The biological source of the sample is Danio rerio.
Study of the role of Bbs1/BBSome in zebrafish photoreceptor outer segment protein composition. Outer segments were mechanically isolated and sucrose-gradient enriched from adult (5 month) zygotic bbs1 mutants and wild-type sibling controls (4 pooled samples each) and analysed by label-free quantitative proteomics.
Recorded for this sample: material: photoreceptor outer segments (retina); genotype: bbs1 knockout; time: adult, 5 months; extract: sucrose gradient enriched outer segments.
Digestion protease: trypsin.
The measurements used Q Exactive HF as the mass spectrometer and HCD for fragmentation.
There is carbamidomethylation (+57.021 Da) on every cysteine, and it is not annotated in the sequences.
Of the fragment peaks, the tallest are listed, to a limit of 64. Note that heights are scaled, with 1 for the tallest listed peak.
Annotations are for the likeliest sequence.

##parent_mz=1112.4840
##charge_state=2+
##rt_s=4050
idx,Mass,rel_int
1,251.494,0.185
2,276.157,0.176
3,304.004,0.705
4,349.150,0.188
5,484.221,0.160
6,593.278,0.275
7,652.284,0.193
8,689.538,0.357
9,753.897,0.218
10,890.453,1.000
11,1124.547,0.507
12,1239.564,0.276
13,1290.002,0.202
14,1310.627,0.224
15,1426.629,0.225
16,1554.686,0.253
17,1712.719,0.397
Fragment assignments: 276.157 y2 +EK | 593.278 y5 +EST | 890.453 y8 +PTV | 1124.547 y10 +SF | 1239.564 y11 +D | 1310.627 y12 +A | 1554.686 y14 +ED | 1712.719 y16 +SA | 349.150 b4 | 652.284 b7-H2O
Suggested sequence: SGGFYSAEDADSFPTVESTEK
Confidence in the match: probable
Mods: none; Chemical formula: C96H138N22O39; Precursor error: +1.9 ppm; Share of listed intensity explained: 63%; Bond coverage: 9 of 20; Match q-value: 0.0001; Organism: Danio rerio